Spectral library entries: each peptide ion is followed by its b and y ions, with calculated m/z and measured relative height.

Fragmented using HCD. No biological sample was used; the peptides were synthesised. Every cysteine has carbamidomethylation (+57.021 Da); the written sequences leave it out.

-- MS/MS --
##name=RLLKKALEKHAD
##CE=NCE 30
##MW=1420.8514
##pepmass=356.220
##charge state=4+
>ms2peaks
(134.045 56) (y1)
(135.600 2) (b2(2+))
(205.082 29) (y2)
(235.622 4) (y4(2+))
(270.192 100) (b2)
(320.237 30) (b5(2+))
(342.141 51) (y3)
(355.755 27) (b6(2+))
(383.277 61) (b3)
(392.203 19) (y7(2+))
(406.600 7) (b10(3+))
(412.297 6) (b7(2+))
(430.279 8) (b11(3+))
(456.251 25) (y8(2+))
(470.236 24) (y4)
(476.819 14) (b8(2+))
(511.371 60) (b4)
(520.298 16) (y9(2+))
(540.866 15) (b9(2+))
(599.278 21) (y5)
(639.466 4) (b5)
(712.362 13) (y6)
(783.400 19) (y7)

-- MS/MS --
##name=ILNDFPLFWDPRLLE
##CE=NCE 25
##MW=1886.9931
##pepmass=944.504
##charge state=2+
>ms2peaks
(227.175 13) (b2)
(341.218 5) (b3)
(456.245 18) (b4)
(603.314 13) (b5)
(627.382 100) (y5)
(643.351 12) (y10(2+))
(700.366 3) (b6)
(716.885 7) (y11(2+))
(742.409 12) (y6)
(813.451 4) (b7)
(814.435 2) (b13(2+))
(831.420 1) (y13(2+))
(928.489 16) (y7)
(960.519 3) (b8)
(1075.557 13) (y8)
(1146.598 2) (b9)
(1188.641 5) (y9)
(1261.625 3) (b10)
(1285.694 72) (y10)
(1432.762 6) (y11)
(1547.789 4) (y12)
(1661.832 5) (y13)

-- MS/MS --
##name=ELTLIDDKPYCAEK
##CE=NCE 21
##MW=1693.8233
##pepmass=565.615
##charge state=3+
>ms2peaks
(147.113 1) (y1)
(243.134 5) (b2)
(344.182 1) (b3)
(384.173 2) (y6(2+))
(448.221 3) (y7(2+))
(505.734 12) (y8(2+))
(563.248 90) (y9(2+))
(619.790 100) (y10(2+))
(676.332 33) (y11(2+))
(726.856 50) (y12(2+))
(767.339 5) (y6)
(783.398 2) (y13(2+))

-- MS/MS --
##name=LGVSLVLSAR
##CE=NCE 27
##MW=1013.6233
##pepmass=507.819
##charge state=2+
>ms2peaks
(171.113 16) (b2)
(175.119 3) (y1)
(246.156 4) (y2)
(270.181 15) (b3)
(329.716 2) (y6(2+))
(333.188 21) (y3)
(357.213 11) (b4)
(422.766 5) (y8(2+))
(446.272 48) (y4)
(470.297 10) (b5)
(545.341 68) (y5)
(569.366 6) (b6)
(658.425 33) (y6)
(682.450 1) (b7)
(745.457 100) (y7)
(844.525 12) (y8)
(901.547 28) (y9)

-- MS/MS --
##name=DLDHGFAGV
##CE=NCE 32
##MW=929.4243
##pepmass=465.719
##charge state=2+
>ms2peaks
(118.086 100) (y1)
(175.108 95) (y2)
(229.118 5) (b2)
(246.145 6) (y3)
(378.669 4) (b7(2+))
(481.204 21) (b4)
(538.226 74) (b5)
(587.294 10) (y6)
(685.294 78) (b6)
(702.321 5) (y7)
(756.331 46) (b7)
(813.353 49) (b8)

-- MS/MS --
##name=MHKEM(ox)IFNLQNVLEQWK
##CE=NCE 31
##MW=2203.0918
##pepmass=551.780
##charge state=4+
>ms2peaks
(147.113 5) (y1)
(269.107 9) (b2)
(333.192 18) (y2)
(352.192 4) (y5(2+))
(430.211 2) (b10(3+))
(461.251 11) (y3)
(467.220 4) (b7(2+))
(468.225 6) (b11(3+))
(501.248 6) (b12(3+))
(524.241 57) (b8(2+))
(580.783 36) (b9(2+))
(590.293 48) (y4)
(644.812 23) (b10(2+))
(701.834 30) (b11(2+))
(703.377 100) (y5)
(751.368 4) (b12(2+))
(786.364 5) (b6)
(802.446 12) (y6)
(916.489 27) (y7)
(933.432 3) (b7)
(1047.475 3) (b8)
(1160.559 3) (b9)

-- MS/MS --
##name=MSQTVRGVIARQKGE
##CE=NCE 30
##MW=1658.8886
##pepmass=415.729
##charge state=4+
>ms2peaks
(148.060 10) (y1)
(205.082 6) (y2)
(219.080 2) (b2)
(333.177 2) (y3)
(344.690 1) (y6(2+))
(401.233 4) (y7(2+))
(404.911 2) (y11(3+))
(438.593 9) (y12(3+))
(479.277 2) (y9(2+))
(481.279 17) (y13(3+))
(504.952 15) (b14(3+))
(510.290 100) (y14(3+))
(557.328 2) (y10(2+))
(606.862 6) (y11(2+))
(617.337 2) (y5)
(657.386 45) (y12(2+))
(688.374 8) (y6)
(721.415 3) (y13(2+))
(728.414 3) (b13(2+))
(801.458 4) (y7)

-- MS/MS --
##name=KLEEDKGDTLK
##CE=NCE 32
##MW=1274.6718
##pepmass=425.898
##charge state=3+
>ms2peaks
(147.113 94) (y1)
(242.186 13) (b2)
(260.197 21) (y2)
(331.198 13) (y6(2+))
(361.245 40) (y3)
(371.229 9) (b3)
(388.711 19) (y7(2+))
(453.232 9) (y8(2+))
(458.225 9) (b8(2+))
(476.271 11) (y4)
(508.748 53) (b9(2+))
(517.754 30) (y9(2+))
(533.293 100) (y5)
(565.290 9) (b10(2+))
(574.296 57) (y10(2+))
(615.298 21) (b5)
(661.388 19) (y6)
(743.393 4) (b6)
(776.415 19) (y7)
(800.415 2) (b7)
(905.457 26) (y8)
(915.442 4) (b8)
(1016.490 6) (b9)
(1034.500 13) (y9)

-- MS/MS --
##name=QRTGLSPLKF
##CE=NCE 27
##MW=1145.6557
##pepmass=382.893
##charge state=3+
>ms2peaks
(166.086 15) (y1)
(222.122 5) (b4(2+))
(252.663 75) (y4(2+))
(278.664 5) (b5(2+))
(285.167 5) (b2)
(294.181 66) (y2)
(296.179 21) (y5(2+))
(322.180 7) (b6(2+))
(370.706 1) (b7(2+))
(386.215 2) (b3)
(407.265 24) (y3)
(443.236 81) (b4)
(491.296 6) (b9(2+))
(504.318 89) (y4)
(509.806 4) (y9(2+))
(556.320 100) (b5)
(591.350 28) (y5)
(643.352 24) (b6)
(853.489 2) (b8)

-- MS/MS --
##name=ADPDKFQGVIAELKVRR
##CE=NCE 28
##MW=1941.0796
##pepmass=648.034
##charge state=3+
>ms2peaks
(175.119 15) (y1)
(187.071 10) (b2)
(336.237 10) (y5(2+))
(570.864 25) (y10(2+))
(634.893 45) (y11(2+))
(708.428 100) (y12(2+))
(772.475 40) (y13(2+))
(829.989 35) (y14(2+))
(878.515 50) (y15(2+))

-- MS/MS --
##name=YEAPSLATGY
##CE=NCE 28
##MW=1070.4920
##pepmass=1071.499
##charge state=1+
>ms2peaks
(182.081 2) (y1)
(239.103 2) (y2)
(293.113 13) (b2)
(340.150 7) (y3)
(364.150 23) (b3)
(411.187 4) (y4)
(461.203 2) (b4)
(524.271 8) (y5)
(548.235 6) (b5)
(611.304 2) (y6)
(661.319 35) (b6)
(708.356 100) (y7)
(732.356 36) (b7)
(779.393 35) (y8)
(833.404 14) (b8)
(890.425 8) (b9)